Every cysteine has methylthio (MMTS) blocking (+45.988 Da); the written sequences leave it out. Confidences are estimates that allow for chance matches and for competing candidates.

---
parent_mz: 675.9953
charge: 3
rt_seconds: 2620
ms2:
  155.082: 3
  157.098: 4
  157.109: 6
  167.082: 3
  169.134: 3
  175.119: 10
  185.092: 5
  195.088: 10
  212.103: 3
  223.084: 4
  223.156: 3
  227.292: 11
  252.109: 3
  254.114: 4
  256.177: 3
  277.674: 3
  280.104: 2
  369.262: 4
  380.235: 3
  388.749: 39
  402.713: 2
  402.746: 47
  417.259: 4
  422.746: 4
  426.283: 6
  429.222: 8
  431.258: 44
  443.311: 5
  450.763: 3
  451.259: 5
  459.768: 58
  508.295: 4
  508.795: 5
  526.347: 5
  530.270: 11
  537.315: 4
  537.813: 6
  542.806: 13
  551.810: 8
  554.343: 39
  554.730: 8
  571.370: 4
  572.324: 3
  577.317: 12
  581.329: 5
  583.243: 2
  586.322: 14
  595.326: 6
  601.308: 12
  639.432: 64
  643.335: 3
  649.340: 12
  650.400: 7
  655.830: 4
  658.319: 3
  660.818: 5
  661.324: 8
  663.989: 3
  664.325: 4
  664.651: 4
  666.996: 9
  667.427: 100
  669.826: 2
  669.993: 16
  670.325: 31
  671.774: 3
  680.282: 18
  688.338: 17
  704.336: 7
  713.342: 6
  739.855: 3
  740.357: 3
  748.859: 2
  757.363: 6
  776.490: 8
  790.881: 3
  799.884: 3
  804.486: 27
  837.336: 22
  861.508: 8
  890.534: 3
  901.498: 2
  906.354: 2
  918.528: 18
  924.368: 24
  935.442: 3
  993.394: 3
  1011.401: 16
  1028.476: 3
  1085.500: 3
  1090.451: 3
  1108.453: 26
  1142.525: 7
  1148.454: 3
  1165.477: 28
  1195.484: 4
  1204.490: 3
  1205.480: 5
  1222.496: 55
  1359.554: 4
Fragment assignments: 175.12 [y1], 429.22 [y4], 530.27 [y5], 601.31 [y6], 688.34 [y7], 837.34 [y8], 924.37 [y9], 1011.40 [y10], 1108.45 [y11], 554.73 [y11^2], 1165.48 [y12], 583.24 [y12^2], 1222.50 [y13], 1359.55 [y14], 680.28 [y14^2], 935.44 [y19^2], 256.18 [b2], 369.26 [b3], 426.28 [b4], 554.34 [b5], 277.67 [b5^2], 667.43 [b6], 804.49 [b7], 402.75 [b7^2], 861.51 [b8], 431.26 [b8^2], 918.53 [b9], 459.77 [b9^2], 508.30 [b10^2], 551.81 [b11^2], 595.33 [b12^2], 669.83 [b13^2], 713.34 [b14^2], 748.86 [b15^2], 157.11 [y1-H2O], 906.35 [y9-H2O], 993.39 [y10-H2O], 1090.45 [y11-H2O], 1148.45 [y12-NH3], 1204.49 [y13-H2O], 1205.48 [y13-NH3], 671.77 [y14-NH3^2], 537.32 [b5-NH3], 650.40 [b6-NH3], 422.75 [b8-NH3^2], 901.50 [b9-NH3], 450.76 [b9-H2O^2], 451.26 [b9-NH3^2], 542.81 [b11-H2O^2], 586.32 [b12-H2O^2], 660.82 [b13-H2O^2], 704.34 [b14-H2O^2], 739.86 [b15-H2O^2], 526.35 [a5], 639.43 [a6], 776.49 [a7], 890.53 [a9], 669.99 [precursor-H2O^3], 670.33 [precursor-NH3^3], 155.08 [internal GP], 157.10 [internal PS-CO], 167.08 [internal PS-H2O], 185.09 [internal PS], 195.09 [internal HG], 212.10 [internal GGP], 252.11 [internal HGG], 508.80 [b10^2 isotope], 661.32 [b13-H2O^2 isotope], 740.36 [b15-H2O^2 isotope]
Peptide: RVLGQLHGGPSSCSATGT(-18.01)NR
Confidence: 0.75
Other candidates: RVLGQLHGGPSSCSAT(-18.01)GTNR (prob. 0.10); other (prob. 0.15)
Protein match: Protease 1 (P15636)
Residues: 409-428
Organism: Achromobacter lyticus
Precursor neutral mass: 2024.964 Da

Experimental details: The material is from Arabidopsis thaliana. The study tests whether the nine ATG8 isoforms of Arabidopsis thaliana have specialised functions, using a nonuple atg8 mutant complemented with single isoforms. Proximity labelling proteomics (TurboID fused to ATG8A or ATG8H, with TurboID alone as control) in seedlings under nitrogen starvation or control medium identifies isoform-specific interactors. Sample conditions: strain: Col-0; material: seedlings, 7-day-old; extract: streptavidin pull-down of biotinylated proteins, on-bead trypsin digest. Protein digestion was performed with trypsin. Fragmentation by HCD; spectra measured on Orbitrap Exploris 480.